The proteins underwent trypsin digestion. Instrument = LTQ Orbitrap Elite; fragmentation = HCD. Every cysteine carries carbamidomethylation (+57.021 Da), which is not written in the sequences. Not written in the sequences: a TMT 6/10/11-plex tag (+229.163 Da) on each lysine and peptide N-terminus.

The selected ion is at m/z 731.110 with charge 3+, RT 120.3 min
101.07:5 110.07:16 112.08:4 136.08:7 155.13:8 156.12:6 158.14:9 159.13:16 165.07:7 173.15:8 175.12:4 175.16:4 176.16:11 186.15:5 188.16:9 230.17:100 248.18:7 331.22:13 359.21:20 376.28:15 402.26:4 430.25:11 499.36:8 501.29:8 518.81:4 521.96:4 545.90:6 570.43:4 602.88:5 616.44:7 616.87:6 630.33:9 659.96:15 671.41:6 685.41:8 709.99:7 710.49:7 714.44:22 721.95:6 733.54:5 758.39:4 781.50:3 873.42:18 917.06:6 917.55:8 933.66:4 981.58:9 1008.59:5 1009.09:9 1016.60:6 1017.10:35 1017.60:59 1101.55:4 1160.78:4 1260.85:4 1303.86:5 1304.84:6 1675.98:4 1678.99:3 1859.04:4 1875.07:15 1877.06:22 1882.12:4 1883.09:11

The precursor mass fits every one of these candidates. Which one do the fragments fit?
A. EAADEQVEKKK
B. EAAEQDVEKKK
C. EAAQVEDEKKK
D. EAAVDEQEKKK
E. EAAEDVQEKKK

(B)

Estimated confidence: 0.99
Fragment annotation:
376.28	y1
733.54	y2
545.90	y3++
659.96	y5++
781.50	y7++
917.06	y10++
359.21	b1
430.25	b2
501.29	b3
630.33	b4
758.39	b5
873.42	b6
331.22	a1
402.26	a2
101.07	immonium Q
230.17	tag ion
917.55	y10++ isotope